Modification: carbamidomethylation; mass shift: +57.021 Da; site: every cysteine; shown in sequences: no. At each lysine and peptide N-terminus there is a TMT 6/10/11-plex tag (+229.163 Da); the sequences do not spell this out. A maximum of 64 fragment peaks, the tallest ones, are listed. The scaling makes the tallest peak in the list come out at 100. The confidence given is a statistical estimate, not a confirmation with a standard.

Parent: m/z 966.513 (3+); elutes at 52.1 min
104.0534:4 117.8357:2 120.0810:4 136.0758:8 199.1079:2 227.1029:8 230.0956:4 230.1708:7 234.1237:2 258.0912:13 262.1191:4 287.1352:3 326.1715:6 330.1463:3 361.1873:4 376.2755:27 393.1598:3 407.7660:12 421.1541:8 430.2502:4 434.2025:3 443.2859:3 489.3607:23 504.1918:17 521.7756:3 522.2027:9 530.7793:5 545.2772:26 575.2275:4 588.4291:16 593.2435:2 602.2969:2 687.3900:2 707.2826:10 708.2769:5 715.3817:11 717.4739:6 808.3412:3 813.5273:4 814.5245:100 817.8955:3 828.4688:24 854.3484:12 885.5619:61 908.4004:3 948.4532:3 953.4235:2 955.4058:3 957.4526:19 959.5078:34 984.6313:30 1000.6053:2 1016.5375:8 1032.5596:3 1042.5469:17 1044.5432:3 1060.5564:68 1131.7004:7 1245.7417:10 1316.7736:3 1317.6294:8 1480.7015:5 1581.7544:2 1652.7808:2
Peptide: AEN[Deamidated]GLLMTPCYTANFVAPEVLK
Match confidence: 0.99
Elemental formula: C125[13C]8H211N27[15N]2O38S2
Calculated mass: 2896.5120 Da
Matched intensity: 86%
Backbone bonds with an ion: 19 of 21
Observed mass: 2896.517 Da
Interpreted peaks:
104.0534 4 imm. M
117.8357 2 ?
120.0810 4 imm. F
136.0758 8 imm. Y
199.1079 2 int(TP)
227.1029 8 int(PE)
230.0956 4 int(PC-CO)
230.1708 7 cleaved tag
234.1237 2 int(NF-CO)
258.0912 13 int(PC)
262.1191 4 int(NF)
287.1352 3 int(TAN)
326.1715 6 int(PEV)
330.1463 3 int(MTP)
361.1873 4 int(NFV)
376.2755 27 y1
393.1598 3 ?
407.7660 12 y5++
421.1541 8 int(PCY)
430.2502 4 b2
434.2025 3 int(TANF)
443.2859 3 y6++
489.3607 23 y2
504.1918 17 ?
521.7756 3 ?
522.2027 9 int(TPCY)
530.7793 5 ?
545.2772 26 b3
575.2275 4 ?
588.4291 16 y3
593.2435 2 int(PCYTA)
602.2969 2 b4
687.3900 2 a5
707.2826 10 int(PCYTAN)
708.2769 5 ?
715.3817 11 b5
717.4739 6 y4
808.3412 3 ?
813.5273 4 ?
814.5245 100 y5
817.8955 3 ?
828.4688 24 b6
854.3484 12 ?
885.5619 61 y6
908.4004 3 ?
948.4532 3 ?
953.4235 2 ?
955.4058 3 ?
957.4526 19 ?
959.5078 34 b7
984.6313 30 y7
1000.6053 2 ?
1016.5375 8 ?
1032.5596 3 a8
1042.5469 17 b8-H2O
1044.5432 3 ?
1060.5564 68 b8
1131.7004 7 y8
1245.7417 10 y9
1316.7736 3 y10
1317.6294 8 b10
1480.7015 5 b11
1581.7544 2 b12
1652.7808 2 b13

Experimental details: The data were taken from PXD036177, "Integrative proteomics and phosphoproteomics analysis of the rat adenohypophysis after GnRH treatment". Sampled organism(s): Rattus norvegicus. The sample: material: adenohypophysis; multiplexed conditions: negative control and GnRH (gonadorelin) treated. The enzyme used for digestion was trypsin. The measurements used Q Exactive HF as the mass spectrometer and HCD for fragmentation.